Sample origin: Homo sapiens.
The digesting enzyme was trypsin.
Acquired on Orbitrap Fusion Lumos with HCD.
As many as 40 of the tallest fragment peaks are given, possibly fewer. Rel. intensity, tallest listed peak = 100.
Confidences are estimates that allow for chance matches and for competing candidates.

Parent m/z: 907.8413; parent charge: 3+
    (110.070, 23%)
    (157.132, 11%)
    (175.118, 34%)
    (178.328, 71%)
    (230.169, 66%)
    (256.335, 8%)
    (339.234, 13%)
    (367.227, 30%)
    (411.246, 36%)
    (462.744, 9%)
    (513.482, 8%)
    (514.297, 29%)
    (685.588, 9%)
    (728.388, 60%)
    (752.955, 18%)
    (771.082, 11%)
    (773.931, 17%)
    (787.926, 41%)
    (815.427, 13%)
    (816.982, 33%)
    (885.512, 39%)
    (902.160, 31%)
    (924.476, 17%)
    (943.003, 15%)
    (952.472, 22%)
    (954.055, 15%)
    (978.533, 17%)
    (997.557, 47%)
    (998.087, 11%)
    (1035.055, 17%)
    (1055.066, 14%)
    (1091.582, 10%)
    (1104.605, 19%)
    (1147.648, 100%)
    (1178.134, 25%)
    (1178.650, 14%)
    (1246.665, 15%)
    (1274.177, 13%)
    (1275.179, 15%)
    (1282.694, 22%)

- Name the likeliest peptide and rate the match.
  (+229.16)-HFVDSHHQK(+229.16)PVNAIIEHVR
Conf.: very strong

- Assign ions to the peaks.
  1147.648: y_10 | 230.169: whole tag | 728.388: b_4 | 997.557: y_15 2+ | 787.926: b_9 2+ | 885.512: y_13 2+ | 411.246: y_3 | 175.118: y_1 | 816.982: y_12 2+ | 902.160: parent-NH3 3+ | 367.227: b_1 | 514.297: b_2 | 1178.134: y_18 2+ | 110.070: imm H | 952.472: b_6 | 1104.605: y_17 2+ | 752.955: y_11 2+ | 924.476: a_6 | 978.533: b_13 2+ | 1035.055: b_14 2+ | 943.003: b_12 2+ | 954.055: y_14 2+ | 1055.066: y_16 2+ | 815.427: b_5 | 1274.177: b_18 2+ | 339.234: a_1

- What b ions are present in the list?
  b1, b2, b4, b5, b6, b9, b12, b13, b14 and b18.

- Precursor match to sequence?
  The mass error is -0.3 ppm, as the calculated m/z is 907.8416.